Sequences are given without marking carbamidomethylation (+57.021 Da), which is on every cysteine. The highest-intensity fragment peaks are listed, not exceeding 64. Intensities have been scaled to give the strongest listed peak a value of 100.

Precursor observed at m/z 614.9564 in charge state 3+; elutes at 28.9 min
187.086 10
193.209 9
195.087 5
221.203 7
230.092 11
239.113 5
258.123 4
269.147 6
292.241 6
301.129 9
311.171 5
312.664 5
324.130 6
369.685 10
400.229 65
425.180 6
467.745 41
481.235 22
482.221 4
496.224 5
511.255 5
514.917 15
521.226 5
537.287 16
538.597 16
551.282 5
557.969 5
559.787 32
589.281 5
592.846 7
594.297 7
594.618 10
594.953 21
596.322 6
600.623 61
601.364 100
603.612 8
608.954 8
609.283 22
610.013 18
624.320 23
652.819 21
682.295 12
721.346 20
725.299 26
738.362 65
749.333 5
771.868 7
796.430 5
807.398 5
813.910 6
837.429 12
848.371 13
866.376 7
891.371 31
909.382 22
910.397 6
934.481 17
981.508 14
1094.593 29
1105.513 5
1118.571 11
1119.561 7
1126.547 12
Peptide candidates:
#1 (+43.01)-WATHGEPSPVNSHPQR (prob. 99%)
Mods: carbamylation on the N-terminus; Calculated mass: 1841.8557 Da; Mass error: -4.5 ppm; Bonds covered: 11 of 15; Measured neutral mass: 1841.847 Da; Stretches of unproven order: G5-E6, P7-S8, P14-R16
Identified fragments: y3 = 400.23, y4 = 537.29, y4++ = 269.15, y5 = 624.32, y5++ = 312.66, y6 = 738.36, y6++ = 369.69, y7 = 837.43, y8 = 934.48, y8++ = 467.75, y10 = 1118.57, y10++ = 559.79, y12++ = 652.82, y13++ = 721.35, y13+++ = 481.24, y14++ = 771.87, y14+++ = 514.92, y15++ = 807.40, y15+++ = 538.60, b1 = 230.09, b2 = 301.13, b6 = 725.30, b8 = 909.38, b10 = 1105.51, b4-H2O = 521.23, b8-H2O = 891.37, p-H2O+++ = 608.95, p-NH3+++ = 609.28, internal HG = 195.09, internal TH = 239.11, internal PVN = 311.17, internal HGE = 324.13, internal THGE = 425.18

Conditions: The sample was sourced from Homo sapiens. Conditions of this sample: strain: BT-474; material: cultured breast cancer cells; extract: full proteome, hydrophilic strong anion exchange fractionation; fraction: 6. The proteins had been digested by trypsin. The method of fragmentation was HCD.